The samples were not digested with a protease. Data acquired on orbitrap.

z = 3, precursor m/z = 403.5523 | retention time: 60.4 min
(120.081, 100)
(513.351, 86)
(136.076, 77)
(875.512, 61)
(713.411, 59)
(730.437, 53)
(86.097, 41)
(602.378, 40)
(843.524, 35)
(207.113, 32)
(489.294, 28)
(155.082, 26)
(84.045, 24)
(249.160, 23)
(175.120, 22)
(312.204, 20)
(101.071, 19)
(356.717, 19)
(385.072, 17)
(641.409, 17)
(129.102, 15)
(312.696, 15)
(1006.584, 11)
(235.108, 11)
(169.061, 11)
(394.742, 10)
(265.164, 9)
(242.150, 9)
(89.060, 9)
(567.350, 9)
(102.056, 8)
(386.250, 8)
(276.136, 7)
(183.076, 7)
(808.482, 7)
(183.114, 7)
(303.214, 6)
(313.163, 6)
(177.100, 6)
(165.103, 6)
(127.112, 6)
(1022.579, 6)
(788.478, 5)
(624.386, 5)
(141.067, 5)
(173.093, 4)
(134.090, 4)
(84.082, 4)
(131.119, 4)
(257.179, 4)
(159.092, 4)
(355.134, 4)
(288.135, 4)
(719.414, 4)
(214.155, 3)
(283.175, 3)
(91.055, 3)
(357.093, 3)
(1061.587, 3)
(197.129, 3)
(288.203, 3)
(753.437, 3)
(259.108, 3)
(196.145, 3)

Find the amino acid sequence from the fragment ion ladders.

For precursor m/z 403.5523 and charge 3+: neutral mass 1207.635 Da.

y ladder (C-terminus first), start = water + proton (19.018):
y1 175.120: +156.102 = R
y2 288.203: +113.083 = L/I
y4 513.351: +225.148 = a gap consistent with K + P
y5 641.409: +128.058 = Q
y6 788.478: +147.069 = F
y7 875.512: +87.034 = S
y8 1022.579: +147.067 = F
Mass difference, last y ion to MH+: 186.06 = a gap consistent with W, or A + D, or E + G

These steps get as far as [gap 186.06]FSFQ[gap 225.148]LR, leaving the gaps open. L stands for leucine or isoleucine, which have the same mass.

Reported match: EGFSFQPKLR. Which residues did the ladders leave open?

The gap of 186.06 is EG, calculated 186.064.
The gap of 225.148 is PK, calculated 225.148.
Its calculated mass is 1207.635 Da, and the precursor gives 1207.635.

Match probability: 0.99
Assignments: 175.120 is y1, 288.203 is y2, 513.351 is y4, 257.179 is y4++, 641.409 is y5, 788.478 is y6, 394.742 is y6++, 875.512 is y7, 1022.579 is y8, 624.386 is y5-NH3, 312.696 is y5-NH3++, 1061.587 is y9-H2O, 169.061 is b2-H2O, 102.056 is a1, 84.045 is immonium E-H2O, 84.082 is immonium K-NH3, 86.097 is immonium L/I, 101.071 is immonium Q, 120.081 is immonium F